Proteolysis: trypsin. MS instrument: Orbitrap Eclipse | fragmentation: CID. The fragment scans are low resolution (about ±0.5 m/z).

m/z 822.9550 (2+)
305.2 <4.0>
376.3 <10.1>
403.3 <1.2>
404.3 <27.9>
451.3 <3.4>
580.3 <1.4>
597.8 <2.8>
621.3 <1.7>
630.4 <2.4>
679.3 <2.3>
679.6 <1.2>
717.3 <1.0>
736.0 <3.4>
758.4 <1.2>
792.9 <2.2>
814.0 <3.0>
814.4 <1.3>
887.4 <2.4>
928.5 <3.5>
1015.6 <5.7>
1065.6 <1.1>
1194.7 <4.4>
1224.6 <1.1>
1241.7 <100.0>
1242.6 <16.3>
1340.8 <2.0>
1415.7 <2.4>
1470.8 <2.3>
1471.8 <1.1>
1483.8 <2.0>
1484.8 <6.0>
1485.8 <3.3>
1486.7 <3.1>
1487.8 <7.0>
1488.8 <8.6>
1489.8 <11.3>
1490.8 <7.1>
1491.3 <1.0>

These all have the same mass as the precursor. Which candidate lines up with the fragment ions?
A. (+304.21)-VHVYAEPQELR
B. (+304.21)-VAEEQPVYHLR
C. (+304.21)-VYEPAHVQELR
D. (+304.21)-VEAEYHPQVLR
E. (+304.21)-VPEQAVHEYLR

Option E. Count of matched b and y ions: 6 for A, 6 for B, 7 for C, 6 for D and 17 for E.

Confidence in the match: almost certain, 99%
Ions assigned:
451.3: y3
580.3: y4
887.4: y7
1015.6: y8
1241.7: y10
404.3: b1
630.4: b3
758.4: b4
928.5: b6
1065.6: b7
1194.7: b8
597.8: b8++
1470.8: b10
736.0: b10++
1224.6: y10-NH3
1340.8: b9-NH3
376.3: a1
814.0: parent-H2O++
1242.6: y10 M+1
1471.8: b10 M+1